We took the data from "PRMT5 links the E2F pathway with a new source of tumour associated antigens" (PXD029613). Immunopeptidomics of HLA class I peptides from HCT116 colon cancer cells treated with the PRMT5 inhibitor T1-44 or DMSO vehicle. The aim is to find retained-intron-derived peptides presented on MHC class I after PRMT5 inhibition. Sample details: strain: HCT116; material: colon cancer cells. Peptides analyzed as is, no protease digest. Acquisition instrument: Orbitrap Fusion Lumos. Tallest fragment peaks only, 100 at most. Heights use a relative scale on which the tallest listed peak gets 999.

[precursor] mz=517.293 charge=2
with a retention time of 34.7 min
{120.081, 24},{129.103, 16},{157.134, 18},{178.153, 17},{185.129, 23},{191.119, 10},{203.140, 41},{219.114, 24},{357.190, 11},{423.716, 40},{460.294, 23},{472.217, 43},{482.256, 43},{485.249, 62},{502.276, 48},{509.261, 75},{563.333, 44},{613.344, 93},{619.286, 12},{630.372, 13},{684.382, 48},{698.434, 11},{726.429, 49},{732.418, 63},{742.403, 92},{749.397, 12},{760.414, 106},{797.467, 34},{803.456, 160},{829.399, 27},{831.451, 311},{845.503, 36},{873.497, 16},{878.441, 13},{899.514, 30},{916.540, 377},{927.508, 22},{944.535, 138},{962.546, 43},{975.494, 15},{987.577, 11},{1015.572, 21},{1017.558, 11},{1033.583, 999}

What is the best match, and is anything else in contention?
REAQKFALA 99%

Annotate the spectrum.
Imm-F = 120.081; y2-H2O = 185.129; y2 = 203.140; b3 = 357.190; int. KFAL = 460.294; b4 = 485.249; b5 = 613.344; a6 = 732.418; b6-H2O = 742.403; b6 = 760.414; a7 = 803.456; b7 = 831.451; a8 = 916.540; b8-NH3 = 927.508; b8 = 944.535; parent = 1033.583
Likely also present: READFARVA, 2+, precursor 517.77. Ions: b4 = 472.217; y5 = 563.333; b5 = 619.286; y7 = 749.397; y8 = 878.441